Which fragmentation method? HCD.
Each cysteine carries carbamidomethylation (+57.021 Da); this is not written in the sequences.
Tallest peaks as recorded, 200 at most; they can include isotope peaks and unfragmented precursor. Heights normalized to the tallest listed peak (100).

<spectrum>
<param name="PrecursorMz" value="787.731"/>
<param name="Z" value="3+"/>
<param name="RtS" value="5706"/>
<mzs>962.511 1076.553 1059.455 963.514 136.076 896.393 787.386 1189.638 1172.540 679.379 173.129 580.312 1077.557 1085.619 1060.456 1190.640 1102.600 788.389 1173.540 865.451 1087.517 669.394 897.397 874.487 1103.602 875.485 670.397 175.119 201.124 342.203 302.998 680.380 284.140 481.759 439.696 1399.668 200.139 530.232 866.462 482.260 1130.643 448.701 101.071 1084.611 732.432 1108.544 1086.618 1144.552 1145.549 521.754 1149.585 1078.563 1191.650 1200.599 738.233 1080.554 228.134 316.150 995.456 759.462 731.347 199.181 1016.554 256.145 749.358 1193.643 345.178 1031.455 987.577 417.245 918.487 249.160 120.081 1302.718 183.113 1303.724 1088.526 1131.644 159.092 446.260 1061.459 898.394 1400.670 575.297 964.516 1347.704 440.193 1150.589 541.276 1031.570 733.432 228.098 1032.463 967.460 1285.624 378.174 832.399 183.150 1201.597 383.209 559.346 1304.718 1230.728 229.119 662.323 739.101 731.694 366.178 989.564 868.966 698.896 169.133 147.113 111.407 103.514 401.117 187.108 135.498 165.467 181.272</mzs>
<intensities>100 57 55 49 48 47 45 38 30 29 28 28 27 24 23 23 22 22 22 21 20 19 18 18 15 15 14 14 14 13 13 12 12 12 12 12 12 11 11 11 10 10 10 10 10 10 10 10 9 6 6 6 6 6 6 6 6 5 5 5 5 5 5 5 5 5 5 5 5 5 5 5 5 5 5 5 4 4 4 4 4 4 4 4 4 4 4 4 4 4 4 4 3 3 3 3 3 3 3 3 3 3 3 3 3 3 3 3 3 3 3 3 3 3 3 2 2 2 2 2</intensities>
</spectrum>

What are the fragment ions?
  175.119 y1+
  417.245 y3+
  580.312 y4+
  679.379 y5+
  865.451 y6+
  962.511 y7+
  481.759 y7++
  1076.553 y8+
  1189.638 y9+
  1302.718 y10+
  662.323 b5+
  749.358 b6+
  896.393 b7+
  448.701 b7++
  1059.455 b8+
  530.232 b8++
  1172.540 b9+
  1285.624 b10+
  1399.668 b11+
  731.347 b6-H2O+
  366.178 b6-H2O++
  832.399 b7-CH4SO+
  439.696 b7-H2O++
  995.456 b8-CH4SO+
  1108.544 b9-CH4SO+
  1031.455 a8+
  1144.552 a9+
  200.139 int. IN-CO
  201.124 int. VE-CO
  228.134 int. IN
  229.119 int. VE
  256.145 int. PW-CO
  284.140 int. PW
  383.209 int. PWV
  136.076 imm. Y
  159.092 imm. W
  440.193 b7-H2O++ iso1
  482.260 y7++ iso1
  680.380 y5+ iso1
  866.462 y6+ iso1
  897.397 b7+ iso1
  898.394 b7+ iso2
  963.514 y7+ iso1
  964.516 y7+ iso2
  1032.463 a8+ iso1
  1060.456 b8+ iso1
  1061.459 b8+ iso2
  1077.557 y8+ iso1
  1078.563 y8+ iso2
  1145.549 a9+ iso1
  1173.540 b9+ iso1
  1190.640 y9+ iso1
  1191.650 y9+ iso2
  1303.724 y10+ iso1
  1304.718 y10+ iso2
  1400.670 b11+ iso1

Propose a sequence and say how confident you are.
YRVENSM(ox)YIINPWVYLER - confident, 99%